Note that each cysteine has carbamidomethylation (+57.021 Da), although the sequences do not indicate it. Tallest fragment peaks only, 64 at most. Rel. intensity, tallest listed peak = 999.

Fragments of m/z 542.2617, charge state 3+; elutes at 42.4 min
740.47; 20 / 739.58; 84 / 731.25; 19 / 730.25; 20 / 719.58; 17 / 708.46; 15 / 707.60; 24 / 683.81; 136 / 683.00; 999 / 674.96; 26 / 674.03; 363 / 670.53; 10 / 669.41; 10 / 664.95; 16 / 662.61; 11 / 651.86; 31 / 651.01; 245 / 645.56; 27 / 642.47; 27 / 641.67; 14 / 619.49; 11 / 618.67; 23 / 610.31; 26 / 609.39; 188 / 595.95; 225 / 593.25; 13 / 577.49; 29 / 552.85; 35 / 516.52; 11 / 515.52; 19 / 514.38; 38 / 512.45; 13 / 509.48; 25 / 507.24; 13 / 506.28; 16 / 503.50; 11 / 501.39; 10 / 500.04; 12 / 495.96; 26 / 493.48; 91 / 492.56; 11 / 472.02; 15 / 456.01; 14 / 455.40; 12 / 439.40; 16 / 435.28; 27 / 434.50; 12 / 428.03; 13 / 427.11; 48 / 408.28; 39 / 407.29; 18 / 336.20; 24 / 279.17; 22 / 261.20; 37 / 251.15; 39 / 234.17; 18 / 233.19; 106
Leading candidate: FIM[+15.9949]LNLM[+15.9949]HETTDK, very strong
PTMs: oxidation on M3 and oxidation on M7
Molecular formula: C70H113N17O23S2
Calculated monoisotopic mass: 1623.7637 Da
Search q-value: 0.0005
Source protein: Anterior gradient protein 3 (AGR3, Q8TD06)
Observed mass: 1623.763 Da
Residues whose order the peaks leave open: L6-K13
Labelled peaks: 495.96 [y8++] | 552.85 [y9++] | 609.39 [y10++] | 683.00 [y11++] | 739.58 [y12++] | 493.48 [y12+++] | 261.20 [b2] | 408.28 [b3] | 233.19 [a2]

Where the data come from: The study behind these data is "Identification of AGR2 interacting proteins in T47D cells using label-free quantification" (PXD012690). The sample under study is from Homo sapiens. The study identifies proteins interacting with the ER protein disulfide isomerase AGR2 in T47D breast cancer cells. Lysates from DSP-crosslinked or non-crosslinked cells were pulled down with the AGR2-specific peptide aptamer E7 or the nonspecific control peptide F4. Eluates were analysed by label-free quantification LC-MS/MS in four technical injections each. Sample details: strain: T47D; material: cell lysate pull-down eluate; medium: DMEM high glucose with 10% fetal bovine serum. Proteolytic enzyme: trypsin. Spectra from LTQ Orbitrap Velos, fragmentation method CID. Low-resolution MS/MS; allow 0.5 m/z on fragment masses.